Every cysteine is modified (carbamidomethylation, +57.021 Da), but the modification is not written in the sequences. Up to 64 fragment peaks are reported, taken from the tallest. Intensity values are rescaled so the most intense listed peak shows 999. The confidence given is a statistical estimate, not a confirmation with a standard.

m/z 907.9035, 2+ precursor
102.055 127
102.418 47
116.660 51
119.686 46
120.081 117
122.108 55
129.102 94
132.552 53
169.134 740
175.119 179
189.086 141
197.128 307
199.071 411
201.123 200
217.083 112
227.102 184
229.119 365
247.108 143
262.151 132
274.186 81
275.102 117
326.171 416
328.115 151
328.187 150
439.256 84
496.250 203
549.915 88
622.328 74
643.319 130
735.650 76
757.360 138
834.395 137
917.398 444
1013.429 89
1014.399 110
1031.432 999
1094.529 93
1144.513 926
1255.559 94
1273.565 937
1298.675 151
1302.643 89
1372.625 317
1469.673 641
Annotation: 175.12 -> y1 +R, 262.15 -> y2 +S, 496.25 -> y4 +SF, 643.32 -> y5 +F, 757.36 -> y6 +N, 917.40 -> y7 +C, 1031.43 -> y8 +N, 1144.51 -> y9 +L, 1273.57 -> y10 +E, 1372.63 -> y11 +V, 1469.67 -> y12 +P, 217.08 -> b2 +DT, 1013.43 -> y8-H2O, 1014.40 -> y8-NH3, 1255.56 -> y10-H2O, 199.07 -> b2-H2O, 328.12 -> b3-H2O, 189.09 -> a2, 169.13 -> int PV-CO, 197.13 -> int PV, 201.12 -> int VE-CO, 227.10 -> int EP, 229.12 -> int VE, 326.17 -> int EPV, 439.26 -> int PVEL, 102.06 -> imm(E), 120.08 -> imm(F)
Best hit: DTEPVELNCNFSFSR
P(correct): 99%
Other contenders: none
Intensity explained: 85% | Backbone bonds with an ion: 12 of 14 | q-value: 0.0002 | Observed mass: 1813.792 Da

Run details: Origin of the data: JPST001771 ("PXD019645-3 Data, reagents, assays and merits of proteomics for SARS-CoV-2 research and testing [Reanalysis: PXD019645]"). Sample details: material: cells. Digestion: trypsin. The peptides were measured on Orbitrap Fusion Lumos.